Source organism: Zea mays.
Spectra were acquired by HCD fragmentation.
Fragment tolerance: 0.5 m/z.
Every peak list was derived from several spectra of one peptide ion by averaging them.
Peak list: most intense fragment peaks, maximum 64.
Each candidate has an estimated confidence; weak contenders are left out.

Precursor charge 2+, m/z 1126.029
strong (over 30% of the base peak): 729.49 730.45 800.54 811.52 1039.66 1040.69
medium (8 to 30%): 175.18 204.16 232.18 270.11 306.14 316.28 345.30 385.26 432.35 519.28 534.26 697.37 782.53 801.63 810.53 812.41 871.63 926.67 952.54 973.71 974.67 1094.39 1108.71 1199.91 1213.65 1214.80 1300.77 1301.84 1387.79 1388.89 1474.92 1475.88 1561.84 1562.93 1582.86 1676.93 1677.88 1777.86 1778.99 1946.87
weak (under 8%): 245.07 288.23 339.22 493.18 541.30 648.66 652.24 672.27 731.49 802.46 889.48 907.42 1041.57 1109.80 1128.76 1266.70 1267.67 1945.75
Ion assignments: 175.18 [y1], 232.18 [y2], 345.30 [y3], 432.35 [y4], 519.28 [y5], 729.49 [y7], 800.54 [y8], 871.63 [y9], 1039.66 [y11], 1213.65 [y13], 1300.77 [y14], 1387.79 [y15], 1474.92 [y16], 1561.84 [y17], 1676.93 [y18], 1777.86 [y19], 889.48 [y19(2+)], 973.71 [y21(2+)], 306.14 [b3], 782.53 [y8-H2O], 1108.71 [y12-H2O], 288.23 [b3-H2O], 385.26 [b4-H2O], 672.27 [b7-H2O], 730.45 [y7 M+1], 801.63 [y8 M+1], 1040.69 [y11 M+1], 1109.80 [y12-H2O M+1], 1214.80 [y13 M+1], 1301.84 [y14 M+1], 1388.89 [y15 M+1], 1475.88 [y16 M+1], 1677.88 [y18 M+1], 1778.99 [y19 M+1]
Potential peptides: {"GTM[Oxidation]PATDSSSSSSPAAAPLSSIGR": 0.99}
Calculated mass: 2250.0434 Da
Explained intensity: 66%